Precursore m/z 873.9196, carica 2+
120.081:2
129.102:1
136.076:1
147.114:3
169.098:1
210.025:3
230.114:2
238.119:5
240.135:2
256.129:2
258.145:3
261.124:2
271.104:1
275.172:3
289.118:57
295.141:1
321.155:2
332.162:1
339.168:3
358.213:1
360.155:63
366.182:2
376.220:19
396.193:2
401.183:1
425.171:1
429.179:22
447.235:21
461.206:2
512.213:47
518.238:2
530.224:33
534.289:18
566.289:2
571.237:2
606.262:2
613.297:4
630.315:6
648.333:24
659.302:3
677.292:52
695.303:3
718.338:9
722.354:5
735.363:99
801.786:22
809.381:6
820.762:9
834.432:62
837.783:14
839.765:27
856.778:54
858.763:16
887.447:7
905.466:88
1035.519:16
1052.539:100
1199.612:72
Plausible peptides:
1. [Formyl]-YPASTFFAVSNSATQK - very likely
Modified residues: formylation on the N-terminus
Formula: C79H115N19O26
Error: -0.8 ppm
Share of listed intensity explained: 74%
Protein match: Uncharacterized protein (CHLRE_09g398700v5, A0A2K3DCZ6)
Protein's organism: Chlamydomonas reinhardtii
Neutral mass: 1745.825 Da
Stretches of unproven order: Y1-P2, S4-T5, S12-A13
Labelled peaks: y1 at 147.114, y2 at 275.172, y3 at 376.220, y5 at 534.289, y6 at 648.333, y7 at 735.363, y8 at 834.432, y9 at 905.466, y10 at 1052.539, y11 at 1199.612, b2 at 289.118, b3 at 360.155, b6 at 695.303, y1-18 at 129.102, y2-17 at 258.145, y3-18 at 358.213, y7-17 at 718.338, y10-17 at 1035.519, b4-18 at 429.179, b5-18 at 530.224, b6-18 at 677.292, a2 at 261.124, a3 at 332.162, int PA at 169.098, int TQ at 230.114, int PAS-18 at 238.119, int PAS at 256.129, int FFA at 366.182, int TFF at 396.193, F immonium at 120.081, Y immonium at 136.076

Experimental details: Sample: Chlamydomonas reinhardtii. The sample: material: isolated lipid droplets; treatment: nitrogen starvation; genotype: wild type. enzyme=trypsin. Analysis was carried out on Q Exactive HF.